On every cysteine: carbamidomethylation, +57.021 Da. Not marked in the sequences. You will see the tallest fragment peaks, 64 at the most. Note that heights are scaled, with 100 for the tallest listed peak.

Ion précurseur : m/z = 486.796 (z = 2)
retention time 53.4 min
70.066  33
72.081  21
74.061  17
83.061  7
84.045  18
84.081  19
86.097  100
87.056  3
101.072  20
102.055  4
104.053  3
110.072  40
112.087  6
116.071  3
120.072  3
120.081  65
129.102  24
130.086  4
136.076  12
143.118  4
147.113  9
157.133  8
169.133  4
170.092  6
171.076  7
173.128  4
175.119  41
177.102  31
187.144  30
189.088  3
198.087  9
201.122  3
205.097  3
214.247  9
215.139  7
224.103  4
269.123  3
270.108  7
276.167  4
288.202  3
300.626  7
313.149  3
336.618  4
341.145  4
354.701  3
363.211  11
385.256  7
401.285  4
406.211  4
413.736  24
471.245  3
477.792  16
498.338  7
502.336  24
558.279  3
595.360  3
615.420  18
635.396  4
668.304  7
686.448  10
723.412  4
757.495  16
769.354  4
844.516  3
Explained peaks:
L/I immonium 86.097
y(1) 175.119
y(4) 502.336
a(1) 101.072
Q-NH3 immonium 84.045
y(5) 615.420
T immonium 74.061
prec-H2O^2 477.792
y(7) 757.495
y(6) 686.448
b(2)-H2O 198.087
b(3)-NH3 270.108
R-NH3 immonium 112.087
b(4)-NH3 341.145
y(3) 401.285
b(3)-H2O 269.123
y(2) 288.202
y(8) 844.516
Peptide call: QSAALTLLR
Match probability: 99%
PTMs: none | Elemental formula: C42H77N13O13 | Monoisotopic mass: 971.5764 Da | Explained intensity: 40% | Source protein: AP-2 complex subunit alpha (DPMN_008037, A0A9D4MXL7) | Position in protein: 165-173

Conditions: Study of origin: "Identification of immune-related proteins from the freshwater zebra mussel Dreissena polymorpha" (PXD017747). The sample derives from Dreissena polymorpha. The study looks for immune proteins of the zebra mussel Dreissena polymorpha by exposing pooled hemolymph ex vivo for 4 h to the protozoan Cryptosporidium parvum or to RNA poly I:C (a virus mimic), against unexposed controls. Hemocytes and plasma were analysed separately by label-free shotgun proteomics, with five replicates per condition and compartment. Hemolymph centrifuged into hemocytes (Tri-reagent extraction) and plasma (acetone precipitation); short SDS-PAGE migration, single band, trypsin digestion; nanoLC C18 90 min gradient, Q Exactive HF data-dependent Top20, spectral counting. Digested with trypsin. The instrument used was Q Exactive HF.